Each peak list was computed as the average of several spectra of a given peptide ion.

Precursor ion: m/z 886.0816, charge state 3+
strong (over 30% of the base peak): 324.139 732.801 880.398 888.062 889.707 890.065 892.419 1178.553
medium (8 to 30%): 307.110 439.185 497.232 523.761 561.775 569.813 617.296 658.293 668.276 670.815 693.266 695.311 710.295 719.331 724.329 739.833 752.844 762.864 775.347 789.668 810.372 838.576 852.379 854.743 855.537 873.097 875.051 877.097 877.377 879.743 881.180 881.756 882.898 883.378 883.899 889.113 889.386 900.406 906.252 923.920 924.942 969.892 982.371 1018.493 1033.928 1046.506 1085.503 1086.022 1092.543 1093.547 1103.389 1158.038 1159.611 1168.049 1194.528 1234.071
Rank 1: WHYHWASPLHYANTPQVC[Carbamidomethyl]NFK
Confidence: 90%
Formula: C125H166N34O30S
Theoretical neutral mass: 2655.2230 Da
Order not fixed by the main ion series: W1-H2, H4-W5, A6-L9, P15-K21
Peak annotations: 892.419 [y7], 497.232 [y8²⁺], 923.920 [y16²⁺], 1085.503 [y18²⁺], 324.139 [b2], 810.372 [b5], 1178.553 [b9], 658.293 [b10²⁺], 739.833 [b11²⁺], 775.347 [b12²⁺], 882.898 [b14²⁺], 1158.038 [y19-H2O²⁺], 880.398 [prec-NH3³⁺], 1086.022 [y18²⁺+i]

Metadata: The sample was obtained from Zea mays. Peptide fragmentation: CID.